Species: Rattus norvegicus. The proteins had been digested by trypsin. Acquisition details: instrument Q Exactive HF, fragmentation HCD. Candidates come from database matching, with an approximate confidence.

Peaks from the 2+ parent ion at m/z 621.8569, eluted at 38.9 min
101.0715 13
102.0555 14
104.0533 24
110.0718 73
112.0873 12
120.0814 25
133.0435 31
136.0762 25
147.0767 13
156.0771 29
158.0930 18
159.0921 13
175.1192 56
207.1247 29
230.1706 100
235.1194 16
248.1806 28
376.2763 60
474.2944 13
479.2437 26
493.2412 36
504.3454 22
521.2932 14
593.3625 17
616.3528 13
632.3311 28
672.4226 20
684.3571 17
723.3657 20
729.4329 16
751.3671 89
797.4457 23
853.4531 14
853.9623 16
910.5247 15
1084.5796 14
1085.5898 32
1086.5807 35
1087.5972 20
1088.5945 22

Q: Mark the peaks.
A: 101.0715 (Imm-Q); 112.0873 (Imm-R-NH3); 136.0762 (Imm-Y); 158.0930 (y1-NH3); 175.1192 (y1); 230.1706 (intact tag); 521.2932 (b2); 684.3571 (b3); 797.4457 (b4); 910.5247 (b5)

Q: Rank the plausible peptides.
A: (+229.16)-YQYLLTGR, very strong, 99%

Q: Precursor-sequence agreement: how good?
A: Expected m/z 621.8558; deviation +1.7 ppm.

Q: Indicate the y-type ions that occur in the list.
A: y1.

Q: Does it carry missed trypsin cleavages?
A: No missed sites.